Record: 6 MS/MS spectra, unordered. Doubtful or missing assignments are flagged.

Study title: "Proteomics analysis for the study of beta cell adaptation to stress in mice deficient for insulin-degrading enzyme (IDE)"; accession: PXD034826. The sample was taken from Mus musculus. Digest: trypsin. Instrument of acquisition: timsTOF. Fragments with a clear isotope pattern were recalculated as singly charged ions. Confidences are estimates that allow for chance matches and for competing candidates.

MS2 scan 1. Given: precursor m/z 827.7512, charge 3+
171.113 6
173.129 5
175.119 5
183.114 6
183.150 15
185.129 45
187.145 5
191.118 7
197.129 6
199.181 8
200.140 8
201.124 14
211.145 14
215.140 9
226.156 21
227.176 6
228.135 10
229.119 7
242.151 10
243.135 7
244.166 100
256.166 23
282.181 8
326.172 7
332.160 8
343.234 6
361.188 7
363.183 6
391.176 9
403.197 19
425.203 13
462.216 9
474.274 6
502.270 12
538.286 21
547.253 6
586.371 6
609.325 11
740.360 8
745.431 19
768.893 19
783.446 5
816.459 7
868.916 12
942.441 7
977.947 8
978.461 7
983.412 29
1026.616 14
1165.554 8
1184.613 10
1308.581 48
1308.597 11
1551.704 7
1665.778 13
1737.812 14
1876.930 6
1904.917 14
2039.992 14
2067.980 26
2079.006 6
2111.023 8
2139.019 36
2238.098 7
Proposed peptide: IAAFADAAVDPIDFPLAPAYAVPK, carrying a calcium ion in place of two protons (+37.947 Da) at an undetermined site
Confidence: very likely, 90%
Fragment assignments:
ion	m/z
y2	244.166
b13	1308.581
b2	185.129
b21	2139.019
b20	2067.980
b3	256.166
y2-18	226.156
y14^2	768.893
y7	745.431
int APAY	403.197
int PI-28	183.150
int PI	211.145
b19	1904.917
a20	2039.992
b16	1665.778
int PAYAV	502.270
int AAV	242.151
a21	2111.023
int PAY	332.160
int PLA	282.181
int AAFA	361.188
int DPI	326.172
y8	816.459
b22	2238.098
y20	2079.006
a19	1876.930
b5	474.274
int VP	197.129
int AV	171.113
y3	343.234

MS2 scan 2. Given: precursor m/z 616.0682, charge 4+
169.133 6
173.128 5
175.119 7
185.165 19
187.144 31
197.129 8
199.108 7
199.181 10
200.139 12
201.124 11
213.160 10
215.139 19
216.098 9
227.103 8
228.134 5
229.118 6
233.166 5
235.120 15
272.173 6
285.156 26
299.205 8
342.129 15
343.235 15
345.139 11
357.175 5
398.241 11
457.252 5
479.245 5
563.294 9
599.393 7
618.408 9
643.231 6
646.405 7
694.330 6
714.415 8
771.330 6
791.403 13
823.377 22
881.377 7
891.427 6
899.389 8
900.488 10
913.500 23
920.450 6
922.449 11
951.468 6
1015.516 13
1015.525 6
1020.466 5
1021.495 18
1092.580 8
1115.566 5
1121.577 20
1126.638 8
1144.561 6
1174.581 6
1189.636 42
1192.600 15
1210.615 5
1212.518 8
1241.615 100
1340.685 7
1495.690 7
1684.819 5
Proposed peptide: (cam)-IKPHLMSQEVPEDWDKQPVK
Confidence: long shot, 35%
Lower-ranked matches: IK(cam)PHLMSQEVPEDWDKQPVK (long shot, 20%); IKPH(cam)LMSQEVPEDWDKQPVK (long shot, 20%); anything else (long shot, 25%)
The site of the modification is ambiguous.
Fragment assignments (top candidate):
ion	m/z
y10	1241.615
b9	1121.577
y3	343.235
int PED	342.129
int SQE	345.139
y7	900.488
a5	618.408
b2	299.205
y6	714.415
y5	599.393
b5	646.405
y11	1340.685
y8	1015.525
y9	1144.561
int PHLMSQ	694.330
int PEDWDK	771.330
y14	1684.819
int PHLM	479.245
int QEV	357.175

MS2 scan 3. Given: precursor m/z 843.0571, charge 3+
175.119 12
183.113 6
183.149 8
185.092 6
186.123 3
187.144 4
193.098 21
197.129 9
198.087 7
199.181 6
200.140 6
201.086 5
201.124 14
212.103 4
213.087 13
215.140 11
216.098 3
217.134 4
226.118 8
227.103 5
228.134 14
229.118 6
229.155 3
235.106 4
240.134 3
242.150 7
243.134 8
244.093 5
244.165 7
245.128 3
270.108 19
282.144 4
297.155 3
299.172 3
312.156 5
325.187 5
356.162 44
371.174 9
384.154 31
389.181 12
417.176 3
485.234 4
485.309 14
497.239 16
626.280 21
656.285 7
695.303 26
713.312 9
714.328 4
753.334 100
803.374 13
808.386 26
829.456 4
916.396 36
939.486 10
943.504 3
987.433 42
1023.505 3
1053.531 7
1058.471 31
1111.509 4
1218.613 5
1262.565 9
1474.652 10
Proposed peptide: (cam)-YYLESILNPDGFAAYPC(cam)ASYR
Confidence: likely, 70%
Lower-ranked matches: anything else (long shot, 30%)
Fragment assignments:
ion	m/z
y6	753.334
a2	356.162
y8	987.433
y7	916.396
y9	1058.471
b2	384.154
b6-18	808.386
b5-18	695.303
a1	193.098
b4	626.280
int PDG	270.108
b3	497.239
int SI	201.124
int LN	228.134
int PD	213.087
y1	175.119
int LE-28	215.140
y13	1474.652
b7	939.486
b5	713.312
y11	1262.565
int LE	243.134
b8	1053.531
y5	656.285
int SI-18	183.113
int PD-28	185.092
int LN-28	200.140
int LNP	325.187
int NP	212.103
int AY	235.106
int PDGF	417.176

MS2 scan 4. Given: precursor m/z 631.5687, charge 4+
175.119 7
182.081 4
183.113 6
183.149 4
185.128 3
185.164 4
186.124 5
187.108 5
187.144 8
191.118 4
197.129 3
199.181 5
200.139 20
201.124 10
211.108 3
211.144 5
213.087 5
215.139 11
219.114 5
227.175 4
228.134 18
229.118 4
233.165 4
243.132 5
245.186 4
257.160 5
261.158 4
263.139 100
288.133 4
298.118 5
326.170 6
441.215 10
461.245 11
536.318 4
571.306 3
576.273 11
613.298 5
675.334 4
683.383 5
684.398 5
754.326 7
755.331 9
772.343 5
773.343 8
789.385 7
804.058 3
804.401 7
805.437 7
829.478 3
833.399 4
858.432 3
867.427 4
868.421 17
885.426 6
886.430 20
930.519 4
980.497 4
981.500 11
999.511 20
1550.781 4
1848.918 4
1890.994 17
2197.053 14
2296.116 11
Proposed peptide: no reliable match

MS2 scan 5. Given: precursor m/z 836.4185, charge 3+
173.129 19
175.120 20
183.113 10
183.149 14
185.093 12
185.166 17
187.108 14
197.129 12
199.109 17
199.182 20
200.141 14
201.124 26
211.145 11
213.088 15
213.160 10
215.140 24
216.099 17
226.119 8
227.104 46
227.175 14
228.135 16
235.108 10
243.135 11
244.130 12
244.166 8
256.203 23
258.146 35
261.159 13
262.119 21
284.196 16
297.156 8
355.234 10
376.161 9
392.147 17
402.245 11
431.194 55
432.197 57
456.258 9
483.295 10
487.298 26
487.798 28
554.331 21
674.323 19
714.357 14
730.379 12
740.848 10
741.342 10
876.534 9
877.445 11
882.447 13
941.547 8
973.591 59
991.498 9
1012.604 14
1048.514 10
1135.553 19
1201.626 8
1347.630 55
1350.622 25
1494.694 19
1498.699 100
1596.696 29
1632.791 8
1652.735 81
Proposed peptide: (cam)-LIAQAC(cam)VSIFPDSGNFNVDNIR
Confidence: likely, 65%
Lower-ranked matches: anything else (long shot, 35%)
Fragment assignments:
ion	m/z
y12	1347.630
a2	256.203
b5	554.331
y1	175.120
y10	1135.553
y12^2	674.323
y13	1494.694
b2	284.196
b6	714.357
b8-18	882.447
y6	730.379
y7	877.445
y3	402.245
b3	355.234
b4	483.295
y9	1048.514
y8	991.498
int NFN	376.161

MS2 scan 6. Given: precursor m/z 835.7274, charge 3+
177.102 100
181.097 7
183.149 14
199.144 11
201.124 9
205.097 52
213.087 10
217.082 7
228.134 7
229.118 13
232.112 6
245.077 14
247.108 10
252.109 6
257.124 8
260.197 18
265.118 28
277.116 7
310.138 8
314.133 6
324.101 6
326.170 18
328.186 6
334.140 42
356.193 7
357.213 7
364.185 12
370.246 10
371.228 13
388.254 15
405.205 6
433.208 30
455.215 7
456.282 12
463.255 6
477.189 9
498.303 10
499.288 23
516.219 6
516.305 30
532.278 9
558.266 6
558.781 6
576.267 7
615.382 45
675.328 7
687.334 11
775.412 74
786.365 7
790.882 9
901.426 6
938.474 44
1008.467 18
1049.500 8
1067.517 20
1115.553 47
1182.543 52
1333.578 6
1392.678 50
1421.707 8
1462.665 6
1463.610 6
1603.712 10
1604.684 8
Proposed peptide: GFEVVYM(cam)TEPIDEYC(cam)VQQLK
Confidence: toss-up, 60%
Lower-ranked matches: GFEVVYMTE(cam)PIDEYC(cam)VQQLK (long shot, 15%); anything else (long shot, 25%)
The site of the modification is ambiguous.
Fragment assignments (top candidate):
ion	m/z
a2	177.102
y6	775.412
b2	205.097
y9	1182.543
y11	1392.678
y5	615.382
y7	938.474
b3	334.140
b4	433.208
y4-17	499.288
y8	1067.517
y2	260.197
int PID	326.170
y3	388.254
int DE	245.077
int EV	229.118
y3-17	371.228
int VV	199.144
y4-18	498.303
y3-18	370.246
b5	532.278
int EV-28	201.124
y8-18	1049.500
int QQ	257.124
int VQQ	356.193
int VQ	228.134
int FE	277.116
int DE-28	217.082
int EPID	455.215
int EVV	328.186
int YC(cam)	324.101
int C(cam)VQQ	516.219